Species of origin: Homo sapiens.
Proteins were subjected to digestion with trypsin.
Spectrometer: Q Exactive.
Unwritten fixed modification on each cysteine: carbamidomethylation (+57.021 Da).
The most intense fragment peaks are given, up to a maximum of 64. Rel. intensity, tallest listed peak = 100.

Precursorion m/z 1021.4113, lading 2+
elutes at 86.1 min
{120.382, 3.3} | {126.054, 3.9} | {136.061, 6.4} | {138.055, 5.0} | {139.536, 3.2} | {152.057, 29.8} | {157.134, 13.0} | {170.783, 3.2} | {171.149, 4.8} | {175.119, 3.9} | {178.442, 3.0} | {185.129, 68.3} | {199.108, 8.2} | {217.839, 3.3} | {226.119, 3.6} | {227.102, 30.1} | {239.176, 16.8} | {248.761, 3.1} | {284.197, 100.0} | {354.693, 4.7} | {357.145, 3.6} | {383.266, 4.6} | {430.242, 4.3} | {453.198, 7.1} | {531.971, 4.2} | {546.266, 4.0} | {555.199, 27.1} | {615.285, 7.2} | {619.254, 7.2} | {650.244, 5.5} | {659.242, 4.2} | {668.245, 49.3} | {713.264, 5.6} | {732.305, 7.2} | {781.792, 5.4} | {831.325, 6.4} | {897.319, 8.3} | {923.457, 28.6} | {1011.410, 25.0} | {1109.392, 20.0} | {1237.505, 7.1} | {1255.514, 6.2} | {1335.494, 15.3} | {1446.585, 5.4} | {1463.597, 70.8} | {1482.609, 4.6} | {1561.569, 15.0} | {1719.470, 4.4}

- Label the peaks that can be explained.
  y1 +R at 175.119, y4 +NQE at 546.266, y5 +S(ph) at 713.264, b2 +AL at 185.129, b3 +V at 284.197, b4 +V at 383.266, y5-H3PO4 at 615.285, y7-H3PO4 at 897.319, y9-H3PO4 at 1109.392, y9-H3PO4(2+) at 555.199, y11-H3PO4 at 1335.494, y11-H3PO4(2+) at 668.245, y13-H3PO4 at 1561.569, a2 at 157.134, int. PE-CO at 199.108, int. PE at 227.102, int. PEPE at 453.198

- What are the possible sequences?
    ALVVPEPEPDS(ph)DS(ph)NQER 99%